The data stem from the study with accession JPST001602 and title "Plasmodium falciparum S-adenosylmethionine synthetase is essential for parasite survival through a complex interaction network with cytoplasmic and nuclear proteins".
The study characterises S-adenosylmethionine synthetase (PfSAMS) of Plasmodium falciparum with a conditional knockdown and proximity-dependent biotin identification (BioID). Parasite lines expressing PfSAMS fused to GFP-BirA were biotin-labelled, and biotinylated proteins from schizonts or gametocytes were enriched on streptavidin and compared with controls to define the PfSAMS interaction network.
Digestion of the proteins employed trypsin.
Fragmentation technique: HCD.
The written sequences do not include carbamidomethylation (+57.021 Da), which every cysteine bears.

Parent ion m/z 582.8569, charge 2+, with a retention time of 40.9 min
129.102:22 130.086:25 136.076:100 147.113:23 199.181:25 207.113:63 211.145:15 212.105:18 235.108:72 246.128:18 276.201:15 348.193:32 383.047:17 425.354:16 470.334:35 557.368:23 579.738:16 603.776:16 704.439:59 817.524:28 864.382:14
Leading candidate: YALIFSPILK (99%)
Modified residues: none
Molecular formula: C59H93N11O13
Precursor error: +3.3 ppm
Bond coverage: 6 of 9
What each peak is:
| m/z | ion |
|---|---|
| 147.11 | y1 |
| 470.33 | y4 |
| 557.37 | y5 |
| 704.44 | y6 |
| 817.52 | y7 |
| 235.11 | b2 |
| 348.19 | b3 |
| 129.10 | y1-H2O |
| 130.09 | y1-NH3 |
| 207.11 | a2 |
| 211.15 | PI internal |
| 136.08 | immonium Y |